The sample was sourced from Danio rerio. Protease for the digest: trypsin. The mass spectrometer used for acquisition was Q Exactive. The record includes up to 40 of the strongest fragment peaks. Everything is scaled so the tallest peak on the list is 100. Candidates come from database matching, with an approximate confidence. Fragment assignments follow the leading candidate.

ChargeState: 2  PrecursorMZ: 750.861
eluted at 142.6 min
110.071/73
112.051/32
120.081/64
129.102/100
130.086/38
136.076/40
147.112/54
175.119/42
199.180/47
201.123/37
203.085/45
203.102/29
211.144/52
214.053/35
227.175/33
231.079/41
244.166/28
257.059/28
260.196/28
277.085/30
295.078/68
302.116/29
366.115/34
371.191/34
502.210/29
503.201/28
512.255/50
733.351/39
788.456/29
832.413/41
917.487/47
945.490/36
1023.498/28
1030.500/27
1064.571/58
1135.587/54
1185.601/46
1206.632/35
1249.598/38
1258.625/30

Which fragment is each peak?
120.081 is immonium F; 129.102 is y(1)-H2O; 130.086 is y(1)-NH3; 147.112 is y(1); 231.079 is b(2)-CH4SO; 260.196 is y(2); 295.078 is b(2); 302.116 is b(3)-CH4SO; 366.115 is b(3); 788.456 is y(7); 917.487 is y(8); 1064.571 is y(9); 1135.587 is y(10); 1206.632 is y(11)

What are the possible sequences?
M(+15.99)M(+15.99)AAFESQEALLK (confidence 0.99)

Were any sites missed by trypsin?
Missed sites: 0.

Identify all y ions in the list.
y1, y2, y7, y8, y9, y10 and y11.

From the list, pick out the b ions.
b2 and b3.

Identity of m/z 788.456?
The peak at m/z 788.456 is the ion y(7), which here means the last 7 residues (SQEALLK), charge 1+.